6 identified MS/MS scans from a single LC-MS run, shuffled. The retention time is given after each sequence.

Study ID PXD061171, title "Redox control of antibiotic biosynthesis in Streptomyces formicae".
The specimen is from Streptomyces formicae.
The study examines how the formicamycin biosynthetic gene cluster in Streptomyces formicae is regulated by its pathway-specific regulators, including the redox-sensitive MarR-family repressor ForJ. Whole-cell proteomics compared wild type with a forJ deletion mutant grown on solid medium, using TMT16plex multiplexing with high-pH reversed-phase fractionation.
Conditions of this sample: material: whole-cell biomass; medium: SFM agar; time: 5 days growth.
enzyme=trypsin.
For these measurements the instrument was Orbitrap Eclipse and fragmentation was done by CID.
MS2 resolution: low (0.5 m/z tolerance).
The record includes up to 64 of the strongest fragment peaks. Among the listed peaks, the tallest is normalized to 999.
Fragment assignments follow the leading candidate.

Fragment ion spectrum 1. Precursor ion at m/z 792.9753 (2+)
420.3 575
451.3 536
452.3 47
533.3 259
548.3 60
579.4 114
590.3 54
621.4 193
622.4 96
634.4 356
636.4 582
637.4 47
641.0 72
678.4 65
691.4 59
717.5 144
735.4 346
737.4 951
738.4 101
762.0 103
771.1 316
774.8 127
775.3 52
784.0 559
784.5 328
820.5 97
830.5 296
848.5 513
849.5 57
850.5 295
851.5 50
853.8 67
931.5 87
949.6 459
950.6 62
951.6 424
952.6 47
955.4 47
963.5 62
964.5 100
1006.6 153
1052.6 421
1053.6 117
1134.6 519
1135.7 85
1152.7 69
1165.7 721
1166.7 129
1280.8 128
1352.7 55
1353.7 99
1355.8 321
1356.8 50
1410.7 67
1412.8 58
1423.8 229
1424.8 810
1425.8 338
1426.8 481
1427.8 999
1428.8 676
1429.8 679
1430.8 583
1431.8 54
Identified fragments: b1 420.3, y1 451.3, y1 iso1 452.3, b2 533.3, y2 579.4, b3 634.4, y3 636.4, y3 iso1 637.4, b4-H2O 717.5, b4 735.4, y4 737.4, y4 iso1 738.4, parent-H2O²⁺ 784.0, a5 820.5, b5-H2O 830.5, b5 848.5, b5 iso1 849.5, y5 850.5, y5 iso1 851.5, b6-H2O 931.5, b6 949.6, b6 iso1 950.6, y6 951.6, y6 iso1 952.6, b7 1006.6, y7 1052.6, y7 iso1 1053.6, b8 1134.6, b8 iso1 1135.7, y8 1165.7, y8 iso1 1166.7
Match: [TMTpro]-DLTTITGQK[TMTpro]
Confidence in the match: 0.99
Lower-ranked matches: none
Recorded at 64.5 min

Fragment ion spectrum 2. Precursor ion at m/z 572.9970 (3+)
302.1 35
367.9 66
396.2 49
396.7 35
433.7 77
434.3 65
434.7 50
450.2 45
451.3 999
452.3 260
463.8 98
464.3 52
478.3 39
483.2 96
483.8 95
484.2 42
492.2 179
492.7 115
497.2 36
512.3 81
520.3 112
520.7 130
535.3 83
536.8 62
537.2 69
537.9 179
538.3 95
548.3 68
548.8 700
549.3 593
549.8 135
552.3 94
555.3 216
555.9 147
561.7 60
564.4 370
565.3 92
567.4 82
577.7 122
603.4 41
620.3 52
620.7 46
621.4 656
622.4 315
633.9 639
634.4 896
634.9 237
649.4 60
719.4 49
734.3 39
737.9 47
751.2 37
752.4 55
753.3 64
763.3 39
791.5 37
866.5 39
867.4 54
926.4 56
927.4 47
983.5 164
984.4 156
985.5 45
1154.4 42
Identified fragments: y4²⁺ 367.9, y5²⁺ 396.2, y1-NH3 434.3, y1 451.3, y1 iso1 452.3, b5²⁺ 463.8, b6-H2O²⁺ 483.2, b6²⁺ 492.2, b2 520.3, y7²⁺ 535.3, b7²⁺ 548.8, y2 564.4, y2 iso1 565.3, b8²⁺ 577.7, y3-H2O 603.4, y3 621.4, y3 iso1 622.4, b9²⁺ 633.9, b3 649.4, b4 763.3, y5 791.5, b5 926.4, b6 983.5
Match: [TMTpro]-TNENYGIGIK[TMTpro]
Confidence in the match: 0.99
Lower-ranked matches: none
Recorded at 64.6 min

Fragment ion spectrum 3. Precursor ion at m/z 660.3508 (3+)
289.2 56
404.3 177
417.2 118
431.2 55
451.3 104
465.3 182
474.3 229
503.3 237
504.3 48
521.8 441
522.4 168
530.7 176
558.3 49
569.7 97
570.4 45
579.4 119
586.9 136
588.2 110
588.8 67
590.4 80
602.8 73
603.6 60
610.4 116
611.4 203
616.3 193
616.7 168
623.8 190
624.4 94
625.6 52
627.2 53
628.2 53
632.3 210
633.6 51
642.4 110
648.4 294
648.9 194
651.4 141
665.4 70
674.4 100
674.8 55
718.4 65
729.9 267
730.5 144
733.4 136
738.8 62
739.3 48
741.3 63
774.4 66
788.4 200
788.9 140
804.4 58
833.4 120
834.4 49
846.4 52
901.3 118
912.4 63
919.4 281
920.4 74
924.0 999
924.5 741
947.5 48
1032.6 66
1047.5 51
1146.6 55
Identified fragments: y2 289.2, y3 404.3, y8-H2O²⁺ 451.3, b6²⁺ 474.3, y4 503.3, y4 iso1 504.3, b7-H2O²⁺ 521.8, b7²⁺ 530.7, y10-H2O²⁺ 558.3, b8-H2O²⁺ 579.4, b8²⁺ 588.2, b3 590.4, b9²⁺ 623.8, y5 632.3, b10-H2O²⁺ 665.4, b10²⁺ 674.4, b4 718.4, b11-H2O²⁺ 729.9, y6 733.4, b11²⁺ 738.8, b12²⁺ 788.4, y7 804.4, b5 846.4, y8 919.4, y8 iso1 920.4, b14²⁺ 924.0, b6 947.5, y9 1032.6
Match: [TMTpro]-TLAQQTLDATEVDRN
Confidence in the match: 0.99
Lower-ranked matches: none
Recorded at 63.1 min

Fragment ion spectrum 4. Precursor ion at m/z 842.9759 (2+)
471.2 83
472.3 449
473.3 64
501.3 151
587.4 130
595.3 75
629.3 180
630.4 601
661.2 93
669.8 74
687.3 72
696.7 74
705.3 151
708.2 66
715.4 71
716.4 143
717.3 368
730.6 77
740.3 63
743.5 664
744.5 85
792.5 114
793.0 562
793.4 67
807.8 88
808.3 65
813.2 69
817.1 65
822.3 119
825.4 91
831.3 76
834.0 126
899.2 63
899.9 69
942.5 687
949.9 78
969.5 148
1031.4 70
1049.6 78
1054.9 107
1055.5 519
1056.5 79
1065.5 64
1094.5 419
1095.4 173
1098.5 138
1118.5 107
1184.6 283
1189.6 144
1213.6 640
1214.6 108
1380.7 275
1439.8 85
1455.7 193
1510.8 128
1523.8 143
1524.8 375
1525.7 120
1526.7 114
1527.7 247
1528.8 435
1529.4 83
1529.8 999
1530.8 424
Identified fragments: y4 472.3, b2 501.3, y5 587.4, b3 630.4, a4 715.4, y6 716.4, b4 743.5, b4 iso1 744.5, parent-H2O²⁺ 834.0, y8 942.5, b6 969.5, y9 1055.5, y9 iso1 1056.5, b7 1098.5, y10 1184.6, b8 1213.6, b8 iso1 1214.6, b10 1439.8, b11 1510.8
Match: [TMTpro]-PVELPEEDLLAR
Confidence in the match: 0.99
Lower-ranked matches: none
Recorded at 80.6 min

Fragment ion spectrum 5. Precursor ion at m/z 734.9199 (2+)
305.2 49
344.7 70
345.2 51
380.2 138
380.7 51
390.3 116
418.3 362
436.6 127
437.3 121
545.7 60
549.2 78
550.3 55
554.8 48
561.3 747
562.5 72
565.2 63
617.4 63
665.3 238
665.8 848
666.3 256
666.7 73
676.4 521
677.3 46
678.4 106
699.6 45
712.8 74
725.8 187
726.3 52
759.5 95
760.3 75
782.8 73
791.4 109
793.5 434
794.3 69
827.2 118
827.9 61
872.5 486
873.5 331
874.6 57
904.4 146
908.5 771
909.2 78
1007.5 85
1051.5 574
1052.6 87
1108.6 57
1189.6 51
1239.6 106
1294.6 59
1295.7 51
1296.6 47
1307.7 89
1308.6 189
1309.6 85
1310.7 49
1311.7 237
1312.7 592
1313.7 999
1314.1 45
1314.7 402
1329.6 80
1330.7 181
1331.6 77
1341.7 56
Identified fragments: a1 390.3, b1 418.3, y5 561.3, y5 iso1 562.5, b2 565.2, y6 676.4, y6 iso1 677.3, b3 678.4, parent-H2O²⁺ 725.8, y7 791.4, b4 793.5, b4 iso1 794.3, y8 904.4, b5 908.5, b6 1007.5, y9 1051.5, y9 iso1 1052.6, b7 1108.6, b8-H2O 1189.6, b9 1294.6, b9 iso1 1295.7
Match: [TMTpro]-IFLDDVTVSR
Confidence in the match: 0.99
Lower-ranked matches: none
Recorded at 81.8 min

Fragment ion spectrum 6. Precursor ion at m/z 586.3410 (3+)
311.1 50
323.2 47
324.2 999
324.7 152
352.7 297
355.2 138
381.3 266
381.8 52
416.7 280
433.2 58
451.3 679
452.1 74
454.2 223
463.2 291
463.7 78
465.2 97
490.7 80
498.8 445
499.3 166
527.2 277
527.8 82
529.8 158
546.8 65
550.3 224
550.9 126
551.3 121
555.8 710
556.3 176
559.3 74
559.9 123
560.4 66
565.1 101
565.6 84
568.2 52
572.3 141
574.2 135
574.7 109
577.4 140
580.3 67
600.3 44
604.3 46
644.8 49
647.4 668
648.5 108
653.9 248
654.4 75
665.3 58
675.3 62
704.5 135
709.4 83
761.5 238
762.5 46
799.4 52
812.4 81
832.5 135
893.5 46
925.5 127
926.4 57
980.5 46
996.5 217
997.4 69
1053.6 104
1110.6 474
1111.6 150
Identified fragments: y3²⁺ 324.2, y4²⁺ 352.7, y5²⁺ 381.3, y6²⁺ 416.7, y1-H2O 433.2, y1 451.3, y1 iso1 452.1, b5-H2O²⁺ 454.2, b5²⁺ 463.2, b6²⁺ 498.8, b7²⁺ 527.2, b8-H2O²⁺ 546.8, y2 550.3, b8²⁺ 555.8, b9²⁺ 604.3, y3 647.4, y3 iso1 648.5, y4 704.5, y5 761.5, y5 iso1 762.5, b4 812.4, y6 832.5, b5 925.5, b5 iso1 926.4, b6 996.5, b6 iso1 997.4, b7 1053.6, b8 1110.6, b8 iso1 1111.6
Match: [TMTpro]-EYNTIAGGPVK[TMTpro]
Confidence in the match: 0.99
Lower-ranked matches: none
Recorded at 60.1 min